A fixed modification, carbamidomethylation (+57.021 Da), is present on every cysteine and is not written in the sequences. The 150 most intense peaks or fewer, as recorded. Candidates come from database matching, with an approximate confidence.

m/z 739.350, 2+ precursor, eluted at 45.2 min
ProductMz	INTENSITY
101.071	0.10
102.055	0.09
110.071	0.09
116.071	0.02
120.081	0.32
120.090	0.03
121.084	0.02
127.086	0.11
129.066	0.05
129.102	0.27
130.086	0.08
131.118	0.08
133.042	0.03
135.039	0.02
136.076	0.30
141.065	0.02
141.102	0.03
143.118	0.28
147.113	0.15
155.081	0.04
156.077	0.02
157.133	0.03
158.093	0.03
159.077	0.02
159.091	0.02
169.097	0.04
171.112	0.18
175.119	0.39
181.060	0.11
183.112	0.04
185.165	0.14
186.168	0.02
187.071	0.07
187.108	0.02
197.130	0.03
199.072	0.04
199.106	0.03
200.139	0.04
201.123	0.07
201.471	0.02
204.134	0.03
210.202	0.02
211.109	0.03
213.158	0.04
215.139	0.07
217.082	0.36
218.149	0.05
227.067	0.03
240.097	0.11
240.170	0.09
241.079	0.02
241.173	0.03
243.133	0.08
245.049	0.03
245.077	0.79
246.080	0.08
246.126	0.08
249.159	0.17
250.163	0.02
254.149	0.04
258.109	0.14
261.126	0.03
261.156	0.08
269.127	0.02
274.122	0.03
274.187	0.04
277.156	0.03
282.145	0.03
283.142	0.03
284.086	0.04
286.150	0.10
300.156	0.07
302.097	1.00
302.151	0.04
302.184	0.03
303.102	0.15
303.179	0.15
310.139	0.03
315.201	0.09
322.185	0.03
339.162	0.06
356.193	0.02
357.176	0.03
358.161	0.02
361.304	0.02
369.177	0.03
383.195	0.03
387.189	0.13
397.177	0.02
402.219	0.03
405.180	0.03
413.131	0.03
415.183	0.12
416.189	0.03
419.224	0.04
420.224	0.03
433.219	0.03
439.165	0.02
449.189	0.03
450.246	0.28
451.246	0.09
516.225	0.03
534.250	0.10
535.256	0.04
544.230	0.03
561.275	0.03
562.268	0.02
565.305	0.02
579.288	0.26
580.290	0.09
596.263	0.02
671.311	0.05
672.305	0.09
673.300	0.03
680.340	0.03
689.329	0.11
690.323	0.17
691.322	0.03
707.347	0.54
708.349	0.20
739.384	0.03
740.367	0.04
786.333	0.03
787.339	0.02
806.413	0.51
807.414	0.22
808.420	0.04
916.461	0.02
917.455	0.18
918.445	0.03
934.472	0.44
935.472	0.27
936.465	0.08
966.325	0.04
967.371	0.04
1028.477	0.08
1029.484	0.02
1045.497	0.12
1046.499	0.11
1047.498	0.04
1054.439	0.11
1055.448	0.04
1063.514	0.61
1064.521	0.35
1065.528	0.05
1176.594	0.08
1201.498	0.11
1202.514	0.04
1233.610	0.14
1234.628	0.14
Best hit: DEGLEQVQEFQR
How sure: high, 99%
Modified residues: none
Molecular formula: C62H96N18O24
Share of listed intensity explained: 68%
Cleavages seen: 10 of 11
Taxon: Phaeodactylum tricornutum
Measured neutral mass: 1476.685 Da
Fragment annotation:
| m/z | ion |
|---|---|
| 175.119 | y1 |
| 303.179 | y2 |
| 450.246 | y3 |
| 579.288 | y4 |
| 707.347 | y5 |
| 806.413 | y6 |
| 934.472 | y7 |
| 1063.514 | y8 |
| 1176.594 | y9 |
| 1233.610 | y10 |
| 245.077 | b2 |
| 302.097 | b3 |
| 415.183 | b4 |
| 544.230 | b5 |
| 158.093 | y1-NH3 |
| 286.150 | y2-NH3 |
| 433.219 | y3-NH3 |
| 561.275 | y4-H2O |
| 562.268 | y4-NH3 |
| 689.329 | y5-H2O |
| 690.323 | y5-NH3 |
| 916.461 | y7-H2O |
| 917.455 | y7-NH3 |
| 1045.497 | y8-H2O |
| 227.067 | b2-H2O |
| 284.086 | b3-H2O |
| 397.177 | b4-H2O |
| 217.082 | a2 |
| 387.189 | a4 |
| 143.118 | int GL-CO |
| 159.077 | int EG-CO |
| 171.112 | int GL |
| 187.071 | int EG |
| 215.139 | int LE-CO |
| 240.097 | int EQ-H2O |
| 243.133 | int LE |
| 258.109 | int EQ |
| 282.145 | int EGL-H2O |
| 300.156 | int EGL |
| 356.193 | int QVQ |
| 357.176 | int EQV |
| 101.071 | immonium Q |
| 102.055 | immonium E |
| 120.081 | immonium F |
| 121.084 | immonium F isotope |
| 246.080 | b2 isotope |
| 303.102 | b3 isotope |
| 416.189 | b4 isotope |
| 451.246 | y3 isotope |
| 580.290 | y4 isotope |
| 691.322 | y5-NH3 isotope |
| 708.349 | y5 isotope |
| 807.414 | y6 isotope |
| 808.420 | y6 2nd isotope |
| 935.472 | y7 isotope |
| 1046.499 | y8-H2O isotope |
| 1047.498 | y8-H2O 2nd isotope |
| 1064.521 | y8 isotope |
| 1065.528 | y8 2nd isotope |

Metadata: Biological source: Phaeodactylum tricornutum. The sample: strain: Pt1 CCMP2561; material: cells; time: 7 days. Protease: trypsin. The instrument in this experiment was Q Exactive HF; ions were fragmented by HCD.